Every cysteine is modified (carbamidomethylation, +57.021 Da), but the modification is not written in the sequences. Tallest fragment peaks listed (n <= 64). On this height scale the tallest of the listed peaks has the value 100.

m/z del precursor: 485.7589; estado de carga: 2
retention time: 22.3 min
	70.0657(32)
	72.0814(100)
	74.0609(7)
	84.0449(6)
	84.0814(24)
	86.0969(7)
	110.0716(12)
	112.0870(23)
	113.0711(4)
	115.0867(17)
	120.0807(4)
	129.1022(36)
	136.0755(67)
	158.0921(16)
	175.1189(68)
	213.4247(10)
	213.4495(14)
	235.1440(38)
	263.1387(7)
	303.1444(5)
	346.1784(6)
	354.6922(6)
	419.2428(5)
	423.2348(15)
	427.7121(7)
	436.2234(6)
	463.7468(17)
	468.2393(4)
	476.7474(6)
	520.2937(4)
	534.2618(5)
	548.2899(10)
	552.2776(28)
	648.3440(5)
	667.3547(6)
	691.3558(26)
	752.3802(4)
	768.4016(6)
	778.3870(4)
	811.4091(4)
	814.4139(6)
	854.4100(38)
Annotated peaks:
- immonium V, 72.0814
- y1, 175.1189
- immonium Y, 136.0755
- a2, 235.1440
- y6-NH3, 854.4100
- y4, 552.2776
- y5-NH3, 691.3558
- immonium R-NH3, 112.0870
- y1-NH3, 158.0921
- y3, 423.2348
- y6-NH3++, 427.7121
- b2, 263.1387
- immonium T, 74.0609
- y5-NH3++, 346.1784
- y6++, 436.2234
- immonium E-H2O, 84.0449
- y5++, 354.6922
- b3, 419.2428
- y4-H2O, 534.2618
- b6-H2O, 778.3870
- immonium F, 120.0807
Interpretation: VYREFTR
Confidence: 95%
Chemical formula: C44H67N13O12 | Monoisotopic mass: 969.5032 Da | Intensity explained: 67% | Protein match: SHSP domain-containing protein (DPMN_013538, A0A9D4S2L9) | Location: 121-127 | Observed mass: 969.503 Da | Stretches of unproven order: F5-T6

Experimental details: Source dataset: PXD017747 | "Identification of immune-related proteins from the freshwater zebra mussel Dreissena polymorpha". organism=Dreissena polymorpha. Protein digestion was performed with trypsin. These spectra were measured on Q Exactive HF.